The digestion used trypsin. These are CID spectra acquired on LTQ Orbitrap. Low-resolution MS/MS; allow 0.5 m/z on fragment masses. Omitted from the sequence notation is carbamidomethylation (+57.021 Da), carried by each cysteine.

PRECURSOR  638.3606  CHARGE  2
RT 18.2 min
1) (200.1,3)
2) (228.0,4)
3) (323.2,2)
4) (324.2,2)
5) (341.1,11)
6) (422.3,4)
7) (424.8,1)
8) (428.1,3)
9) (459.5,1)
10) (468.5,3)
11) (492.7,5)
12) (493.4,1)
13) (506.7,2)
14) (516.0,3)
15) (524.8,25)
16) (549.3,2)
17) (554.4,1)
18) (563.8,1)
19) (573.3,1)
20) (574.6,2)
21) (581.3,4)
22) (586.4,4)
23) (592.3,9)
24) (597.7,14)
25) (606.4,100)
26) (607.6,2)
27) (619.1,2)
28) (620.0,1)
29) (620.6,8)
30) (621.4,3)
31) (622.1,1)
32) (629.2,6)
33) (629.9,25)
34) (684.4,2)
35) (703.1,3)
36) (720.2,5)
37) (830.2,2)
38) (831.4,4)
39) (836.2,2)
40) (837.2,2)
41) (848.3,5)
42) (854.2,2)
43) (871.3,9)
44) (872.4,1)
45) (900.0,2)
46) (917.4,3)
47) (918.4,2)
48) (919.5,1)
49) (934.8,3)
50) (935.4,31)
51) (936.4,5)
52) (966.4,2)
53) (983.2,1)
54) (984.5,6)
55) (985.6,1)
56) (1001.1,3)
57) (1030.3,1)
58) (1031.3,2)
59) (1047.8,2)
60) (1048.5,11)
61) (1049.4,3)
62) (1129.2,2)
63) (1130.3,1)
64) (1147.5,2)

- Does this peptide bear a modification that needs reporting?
  Yes, this peptide carries oxidation on M9.

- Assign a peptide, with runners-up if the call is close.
  1. NLLSQQGIM[Oxidation]KK [99%]

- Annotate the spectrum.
  y8: 935.4
y9^2: 524.8
b3: 341.1
y9: 1048.5
y5: 592.3
b9-17: 984.5
p-18^2: 629.2
y7: 848.3
y8 M+1: 936.4
y6: 720.2
y3: 422.3
y10^2: 581.3
b2: 228.0
y7-17: 831.4
a2: 200.1
y8-18: 917.4
b4: 428.1
y9 M+1: 1049.4
b3-18: 323.2
b9-17 M+1: 985.6

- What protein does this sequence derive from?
  Small ribosomal subunit protein bS16 (rpsP, A0A2T5IAE5), residues 72 to 82.

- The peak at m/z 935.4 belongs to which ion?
  Identity of m/z 935.4: y8 - the last 8 residues (SQQGIMKK), charge 1+.

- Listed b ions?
  b2, b3 and b4.